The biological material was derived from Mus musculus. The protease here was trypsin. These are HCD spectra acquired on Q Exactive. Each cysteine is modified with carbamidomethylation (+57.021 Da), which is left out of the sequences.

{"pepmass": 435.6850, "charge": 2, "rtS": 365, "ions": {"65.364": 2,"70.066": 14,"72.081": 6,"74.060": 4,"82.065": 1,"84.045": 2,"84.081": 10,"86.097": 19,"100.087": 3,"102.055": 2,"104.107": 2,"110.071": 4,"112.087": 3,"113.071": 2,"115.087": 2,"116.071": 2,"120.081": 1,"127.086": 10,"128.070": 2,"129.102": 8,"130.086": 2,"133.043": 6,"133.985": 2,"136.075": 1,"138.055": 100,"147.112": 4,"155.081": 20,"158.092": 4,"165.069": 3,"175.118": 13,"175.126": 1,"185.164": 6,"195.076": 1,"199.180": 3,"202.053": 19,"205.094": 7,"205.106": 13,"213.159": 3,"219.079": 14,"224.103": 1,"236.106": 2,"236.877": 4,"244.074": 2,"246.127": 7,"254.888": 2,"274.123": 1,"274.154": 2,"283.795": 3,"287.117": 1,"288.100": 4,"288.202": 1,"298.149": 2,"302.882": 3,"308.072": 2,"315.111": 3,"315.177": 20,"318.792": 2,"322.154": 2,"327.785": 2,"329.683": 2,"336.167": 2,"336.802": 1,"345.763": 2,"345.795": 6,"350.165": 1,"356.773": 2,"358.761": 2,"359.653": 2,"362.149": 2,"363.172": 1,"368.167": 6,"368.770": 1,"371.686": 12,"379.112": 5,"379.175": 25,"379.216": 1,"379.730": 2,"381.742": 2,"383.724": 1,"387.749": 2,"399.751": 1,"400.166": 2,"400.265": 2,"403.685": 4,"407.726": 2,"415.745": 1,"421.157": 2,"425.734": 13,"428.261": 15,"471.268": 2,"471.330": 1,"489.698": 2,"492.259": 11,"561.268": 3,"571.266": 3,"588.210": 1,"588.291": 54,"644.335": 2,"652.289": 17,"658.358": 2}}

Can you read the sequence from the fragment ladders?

Charge 2+ and m/z 435.6850 put the neutral mass of the precursor at 869.355 Da.

y ions read from the C-terminal end; the starting point is water plus a proton (19.018):
y1 175.118: +156.100 = R
y2 322.154: +147.036 = M(+15.99)
y3 379.175: +57.021 = G
y4 492.259: +113.084 = L/I
y5 652.289: +160.030 = C(+57.02)
MH+ - last y ion: 218.07 = possibly A + M(+15.99), or M + S

The b series goes from the N-terminus, and its starting value is a proton (1.007):
b2 219.079: +218.072 = possibly A + M(+15.99), or M + S
b3 379.112: +160.033 = C(+57.02)

So far the sequence reads [218.072 Da]CLGM[Oxidation]R, with masses in place of the unread parts. I and L are not distinguished.

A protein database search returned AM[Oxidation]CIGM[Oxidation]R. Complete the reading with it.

The gap of 218.072 is AM[Oxidation], calculated 218.073.
Total: 869.356 Da calculated, 869.355 Da from the precursor.

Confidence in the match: 0.99
Marked peaks: y1 at 175.118, y2 at 322.154, y3 at 379.175, y4 at 492.259, y5 at 652.289, y6²⁺ at 400.166, b2 at 219.079, b3 at 379.112, y1-NH3 at 158.092, y3-CH4SO at 315.177, y3-NH3 at 362.149, y4-CH4SO at 428.261, y5-CH4SO at 588.291, y6-CH4SO²⁺ at 368.167, b2-CH4SO at 155.081, b3-CH4SO at 315.111, precursor-CH4SO²⁺ at 403.685, imm(L/I) at 86.097, imm(R-NH3) at 112.087, imm(C(cam)) at 133.043